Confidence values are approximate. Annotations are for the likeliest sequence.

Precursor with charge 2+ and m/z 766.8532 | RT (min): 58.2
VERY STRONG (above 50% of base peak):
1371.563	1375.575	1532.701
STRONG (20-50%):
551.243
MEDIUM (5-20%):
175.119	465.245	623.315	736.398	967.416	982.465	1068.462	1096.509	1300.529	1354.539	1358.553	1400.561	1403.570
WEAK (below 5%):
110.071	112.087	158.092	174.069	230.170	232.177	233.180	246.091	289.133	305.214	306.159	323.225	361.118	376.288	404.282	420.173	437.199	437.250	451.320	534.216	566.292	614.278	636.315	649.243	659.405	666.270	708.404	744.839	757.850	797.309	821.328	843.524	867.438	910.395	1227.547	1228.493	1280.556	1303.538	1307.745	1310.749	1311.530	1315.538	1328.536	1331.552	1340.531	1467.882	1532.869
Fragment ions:
- 175.119: y1+
- 306.159: y2+
- 437.199: y3+
- 551.243: y4+
- 666.270: y5+
- 797.309: y6+
- 910.395: y7+
- 967.416: y8+
- 1068.462: y9+
- 465.245: b1+
- 566.292: b2+
- 623.315: b3+
- 736.398: b4+
- 867.438: b5+
- 982.465: b6+
- 1096.509: b7+
- 1227.547: b8+
- 158.092: y1-NH3+
- 289.133: y2-NH3+
- 420.173: y3-NH3+
- 534.216: y4-NH3+
- 649.243: y5-NH3+
- 437.250: a1+
- 708.404: a4+
- 757.850: prec-H2O++
- 1532.701: prec+
- 361.118: internal MDN
- 112.087: immonium R-NH3
- 305.214: intact tag
Best candidate: (tmtpro)-C(cam)TGLMDNMMR, almost certain
Modified residues: a TMTpro tag on the N-terminus and carbamidomethylation on C1
Formula: C54[13C]7H106N16[15N]2O19S4
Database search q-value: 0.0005
Species: Rattus norvegicus
Precursor neutral mass: 1531.692 Da
Residues whose order the peaks leave open: none

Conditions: Sample: Rattus norvegicus. Experimental condition: material: hippocampus; time: aged (70 weeks old at start); tmt mix: ethanol gavage and water gavage rats; fraction: 3. Cleaved with trypsin. Note that the instrument was Q Exactive HF.